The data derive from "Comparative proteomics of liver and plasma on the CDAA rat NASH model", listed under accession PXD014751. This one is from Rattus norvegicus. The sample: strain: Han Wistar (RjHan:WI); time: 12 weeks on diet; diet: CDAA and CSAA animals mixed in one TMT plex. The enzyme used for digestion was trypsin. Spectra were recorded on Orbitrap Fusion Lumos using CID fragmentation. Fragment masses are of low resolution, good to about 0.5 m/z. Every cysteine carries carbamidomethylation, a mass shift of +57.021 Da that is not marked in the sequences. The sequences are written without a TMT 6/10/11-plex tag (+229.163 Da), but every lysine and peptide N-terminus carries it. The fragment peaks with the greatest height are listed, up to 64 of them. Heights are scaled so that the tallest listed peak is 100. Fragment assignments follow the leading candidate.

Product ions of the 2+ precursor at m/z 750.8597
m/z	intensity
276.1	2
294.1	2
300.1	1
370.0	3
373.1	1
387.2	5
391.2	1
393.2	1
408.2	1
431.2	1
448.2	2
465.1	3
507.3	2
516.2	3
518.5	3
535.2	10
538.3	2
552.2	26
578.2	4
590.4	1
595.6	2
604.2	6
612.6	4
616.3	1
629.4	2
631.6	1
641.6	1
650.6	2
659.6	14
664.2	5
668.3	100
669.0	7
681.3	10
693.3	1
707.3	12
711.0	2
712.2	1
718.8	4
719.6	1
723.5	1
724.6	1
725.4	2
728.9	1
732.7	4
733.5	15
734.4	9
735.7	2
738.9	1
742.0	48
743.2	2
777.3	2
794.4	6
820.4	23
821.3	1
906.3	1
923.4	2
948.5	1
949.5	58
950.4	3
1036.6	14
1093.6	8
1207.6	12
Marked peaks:
  294.1 y2
  408.2 y3
  465.1 y4
  552.2 y5
  681.3 y6
  794.4 y7
  923.4 y8
  578.2 b3
  707.3 b4
  820.4 b5
  949.5 b6
  1036.6 b7
  1093.6 b8
  1207.6 b9
  535.2 y5-NH3
  664.2 y6-NH3
  777.3 y7-NH3
  742.0 parent-H2O 2+
  821.3 b5 isotope
  950.4 b6 isotope
Top hit: YNAELESGNQF (confident)
Mods: only the fixed ones | Theoretical neutral mass: 1499.7095 Da | Precursor error: -3.1 ppm | Explained intensity: 53% | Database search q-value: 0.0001 | Measured neutral mass: 1499.705 Da | Stretches of unproven order: Y1-A3, Q10-F11